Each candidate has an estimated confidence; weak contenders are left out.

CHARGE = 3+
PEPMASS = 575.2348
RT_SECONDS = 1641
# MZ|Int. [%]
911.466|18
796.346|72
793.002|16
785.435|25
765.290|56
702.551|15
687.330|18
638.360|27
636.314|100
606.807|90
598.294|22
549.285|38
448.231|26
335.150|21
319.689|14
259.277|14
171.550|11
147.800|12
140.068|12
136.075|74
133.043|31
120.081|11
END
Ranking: {"C[+57.0215]KEMSEYC[+57.0215]STLC[+57.0215]R": 0.99}
Modifications: carbamidomethylation on C1, carbamidomethylation on C8 and carbamidomethylation on C12
Formula: C67H110N20O25S4
Theoretical neutral mass: 1722.6834 Da
Precursor error: -0.5 ppm
Intensity explained: 58%
Source protein: Caspase-2 (CASP2, P42575)
Organism: Homo sapiens
Residues the ladder does not order: C1-E6, C12-R13
Explained peaks: 133.043: a_1, 136.075: imm(Y), 335.150: y_2, 448.231: y_3, 549.285: y_4, 636.314: y_5, 765.290: b_6, 796.346: y_6

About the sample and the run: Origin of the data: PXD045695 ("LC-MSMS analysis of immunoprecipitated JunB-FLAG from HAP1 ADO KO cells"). Organism(s): Homo sapiens. Cleaved with trypsin. The mass spectrometer used was Orbitrap Eclipse, with HCD as the fragmentation method.